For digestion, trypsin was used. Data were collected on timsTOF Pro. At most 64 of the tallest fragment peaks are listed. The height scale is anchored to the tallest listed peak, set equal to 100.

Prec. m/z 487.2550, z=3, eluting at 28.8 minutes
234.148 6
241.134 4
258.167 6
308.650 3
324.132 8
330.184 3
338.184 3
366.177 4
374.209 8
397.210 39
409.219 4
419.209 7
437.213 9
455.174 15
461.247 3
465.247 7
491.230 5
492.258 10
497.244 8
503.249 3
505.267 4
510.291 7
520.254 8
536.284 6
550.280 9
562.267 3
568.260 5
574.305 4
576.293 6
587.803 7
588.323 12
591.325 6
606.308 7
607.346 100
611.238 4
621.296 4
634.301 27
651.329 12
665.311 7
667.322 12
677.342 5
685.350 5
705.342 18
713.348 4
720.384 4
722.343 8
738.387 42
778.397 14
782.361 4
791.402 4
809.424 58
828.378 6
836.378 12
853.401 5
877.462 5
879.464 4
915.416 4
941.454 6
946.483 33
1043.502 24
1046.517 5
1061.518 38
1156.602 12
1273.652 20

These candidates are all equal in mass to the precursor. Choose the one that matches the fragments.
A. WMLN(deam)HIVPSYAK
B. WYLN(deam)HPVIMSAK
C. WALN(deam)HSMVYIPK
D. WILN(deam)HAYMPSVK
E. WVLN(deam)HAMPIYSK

E.

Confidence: strong
What each peak is: 234.148 [y2] | 397.210 [y3] | 510.291 [y4] | 607.346 [y5] | 738.387 [y6] | 809.424 [y7] | 946.483 [y8] | 1061.518 [y9] | 587.803 [y10++] | 1273.652 [y11] | 651.329 [b5] | 853.401 [b7] | 720.384 [y6-H2O] | 791.402 [y7-H2O] | 1043.502 [y9-H2O] | 1156.602 [y10-H2O] | 497.244 [b4-NH3] | 634.301 [b5-NH3] | 705.342 [b6-NH3] | 836.378 [b7-NH3] | 1046.517 [b9-NH3] | 324.132 [int. N(deam)HA] | 366.177 [int. LN(deam)H] | 374.209 [int. PIY] | 437.213 [int. LN(deam)HA] | 455.174 [int. N(deam)HAM] | 465.247 [int. VLN(deam)H]